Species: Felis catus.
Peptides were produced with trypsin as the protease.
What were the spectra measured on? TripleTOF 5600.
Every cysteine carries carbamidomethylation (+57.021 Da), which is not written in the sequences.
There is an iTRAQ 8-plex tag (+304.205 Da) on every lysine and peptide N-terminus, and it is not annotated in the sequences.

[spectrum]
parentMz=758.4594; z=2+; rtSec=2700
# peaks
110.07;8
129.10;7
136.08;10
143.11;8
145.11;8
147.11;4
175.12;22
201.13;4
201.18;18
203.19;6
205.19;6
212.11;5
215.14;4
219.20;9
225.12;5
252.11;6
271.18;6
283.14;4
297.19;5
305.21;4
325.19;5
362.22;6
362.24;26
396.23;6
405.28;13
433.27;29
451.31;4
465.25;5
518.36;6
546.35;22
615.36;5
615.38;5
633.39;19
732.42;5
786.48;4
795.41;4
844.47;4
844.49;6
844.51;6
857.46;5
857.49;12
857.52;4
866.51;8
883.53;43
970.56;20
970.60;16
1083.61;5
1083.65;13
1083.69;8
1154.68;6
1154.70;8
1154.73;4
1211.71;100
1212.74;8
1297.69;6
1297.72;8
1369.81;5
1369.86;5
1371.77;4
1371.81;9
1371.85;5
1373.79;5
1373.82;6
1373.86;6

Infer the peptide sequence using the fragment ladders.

A neutral mass of 1514.904 Da follows from the precursor at m/z 758.4594 with charge 2+.

y ladder (C-terminus first), start = water + proton (19.018):
y1 175.12: +156.10 = R
y(n) 786.48: +611.36 = an open gap
y(n) 883.53: +97.05 = P
y(n) 970.56: +87.03 = S
y(n) 1083.65: +113.09 = L/I
y(n) 1154.70: +71.05 = A
Last y ion to MH+: 361.21 = G with the terminal +304.21

For the b series, read from the N-terminus and start from a proton (1.007):
b1 362.24: +361.23 = G with the terminal +304.21
b2 433.27: +71.03 = A
b3 546.35: +113.08 = L/I
b4 633.39: +87.04 = S
b(n) 844.49: +211.10 = tentatively N + P, order unknown

b 844.49 plus y 786.48 differs from the neutral mass plus two protons by 114.05 = perhaps N, or G + G
b 844.49 plus y 175.12 differs from the neutral mass plus two protons by 497.31 = an open gap

The steps fix GALSP<gap 114.05><gap 497.31>R, where a mass stands for residues that they leave open. Leu and Ile weigh the same, so both are written L.

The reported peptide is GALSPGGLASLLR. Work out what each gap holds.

- GG: calculated 114.043, observed 114.05
- LASLL: calculated 497.321, observed 497.31
Peptide mass: 1514.909 Da (calculated).

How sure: almost certain, 99%
Matched peaks: 175.12 (y1); 271.18 (y2-17); 305.21 (tag ion); 325.19 (internal-PGGL); 362.24 (b1); 396.23 (internal-PGGLA); 405.28 (a2); 433.27 (b2); 518.36 (a3); 546.35 (b3); 615.38 (b4-18); 633.39 (b4); 786.48 (y8); 844.49 (b7); 866.51 (y9-17); 883.53 (y9); 970.56 (y10); 1083.65 (y11); 1154.70 (y12)